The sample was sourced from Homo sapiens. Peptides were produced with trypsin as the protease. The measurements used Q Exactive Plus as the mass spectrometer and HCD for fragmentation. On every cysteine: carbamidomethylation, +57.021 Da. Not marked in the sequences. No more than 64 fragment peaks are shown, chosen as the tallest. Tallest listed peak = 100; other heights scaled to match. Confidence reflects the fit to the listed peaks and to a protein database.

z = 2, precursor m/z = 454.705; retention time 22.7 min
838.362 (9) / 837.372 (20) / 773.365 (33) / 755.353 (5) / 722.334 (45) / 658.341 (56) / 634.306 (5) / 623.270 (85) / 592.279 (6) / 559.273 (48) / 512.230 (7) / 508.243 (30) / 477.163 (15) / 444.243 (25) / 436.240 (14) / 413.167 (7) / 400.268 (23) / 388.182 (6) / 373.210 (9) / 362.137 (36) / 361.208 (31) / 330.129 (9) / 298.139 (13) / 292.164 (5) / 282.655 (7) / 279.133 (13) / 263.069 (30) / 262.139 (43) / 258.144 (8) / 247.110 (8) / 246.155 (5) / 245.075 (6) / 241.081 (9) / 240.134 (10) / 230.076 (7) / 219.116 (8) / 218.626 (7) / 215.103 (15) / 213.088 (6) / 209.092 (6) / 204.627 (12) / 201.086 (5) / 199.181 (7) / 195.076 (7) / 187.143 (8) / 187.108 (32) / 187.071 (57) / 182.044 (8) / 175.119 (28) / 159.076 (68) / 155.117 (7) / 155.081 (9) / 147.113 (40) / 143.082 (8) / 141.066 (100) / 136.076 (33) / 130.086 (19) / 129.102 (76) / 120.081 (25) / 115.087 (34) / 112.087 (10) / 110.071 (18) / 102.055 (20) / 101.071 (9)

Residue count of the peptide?
Its length is 8 residues.

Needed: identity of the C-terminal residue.
Lysine, written K.

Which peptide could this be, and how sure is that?
ADVDM(+15.99)VDK (prob. 0.99)

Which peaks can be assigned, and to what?
129.102 -> y1-H2O, 130.086 -> y1-NH3, 147.113 -> y1, 159.076 -> a2, 187.071 -> b2, 258.144 -> a3, 262.139 -> y2, 330.129 -> internal DVD, 361.208 -> y3, 362.137 -> internal VDM(+15.99), 444.243 -> y4-CH4SO, 477.163 -> internal DVDM(+15.99), 508.243 -> y4, 559.273 -> y5-CH4SO, 623.270 -> y5, 658.341 -> y6-CH4SO, 722.334 -> y6, 773.365 -> y7-CH4SO, 837.372 -> y7